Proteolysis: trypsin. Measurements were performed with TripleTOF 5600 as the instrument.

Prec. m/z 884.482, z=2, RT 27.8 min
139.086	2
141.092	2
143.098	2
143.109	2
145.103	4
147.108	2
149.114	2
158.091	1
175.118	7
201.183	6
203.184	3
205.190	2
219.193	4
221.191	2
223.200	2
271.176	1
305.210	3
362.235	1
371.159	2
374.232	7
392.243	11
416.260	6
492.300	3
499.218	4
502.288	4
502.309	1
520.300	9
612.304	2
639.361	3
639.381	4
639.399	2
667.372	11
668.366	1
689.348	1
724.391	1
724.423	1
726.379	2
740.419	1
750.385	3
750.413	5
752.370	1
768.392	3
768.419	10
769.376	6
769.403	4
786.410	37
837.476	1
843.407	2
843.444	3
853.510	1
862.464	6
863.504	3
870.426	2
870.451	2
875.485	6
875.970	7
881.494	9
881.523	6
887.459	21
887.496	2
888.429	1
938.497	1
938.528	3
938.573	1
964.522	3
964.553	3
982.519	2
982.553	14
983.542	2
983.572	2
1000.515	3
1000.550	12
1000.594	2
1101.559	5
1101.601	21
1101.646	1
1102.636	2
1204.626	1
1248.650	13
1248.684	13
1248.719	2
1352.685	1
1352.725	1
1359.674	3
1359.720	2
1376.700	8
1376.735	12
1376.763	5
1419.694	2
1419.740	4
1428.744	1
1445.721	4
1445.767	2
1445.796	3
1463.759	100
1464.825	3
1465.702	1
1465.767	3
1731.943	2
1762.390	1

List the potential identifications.
(itraq8)-SQFTITPGSEQIR
Posterior probability: 99%
Not ruled out: none found

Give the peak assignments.
158.091 y1-NH3, 175.118 y1, 271.176 y2-NH3, 305.210 whole tag, 392.243 b1, 416.260 y3, 492.300 a2, 502.288 b2-H2O, 520.300 b2, 639.381 a3, 667.372 b3, 689.348 y6, 740.419 a4, 750.413 b4-H2O, 768.392 y7-H2O, 768.419 b4, 769.376 y7-NH3, 786.410 y7, 853.510 a5, 863.504 b5-H2O, 870.426 y8-NH3, 875.485 parent-H2O++, 875.970 parent-NH3++, 881.494 b5, 887.459 y8, 964.553 b6-H2O, 982.519 y9-H2O, 982.553 b6, 1000.550 y9, 1101.601 y10, 1248.650 y11, 1352.685 b10, 1359.674 y12-NH3, 1376.700 y12, 1463.759 b11-NH3

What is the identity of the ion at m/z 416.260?
m/z 416.260: y3, the last 3 residues (QIR), charge 1+.

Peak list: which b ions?
b1, b2, b3, b4, b5, b6 and b10.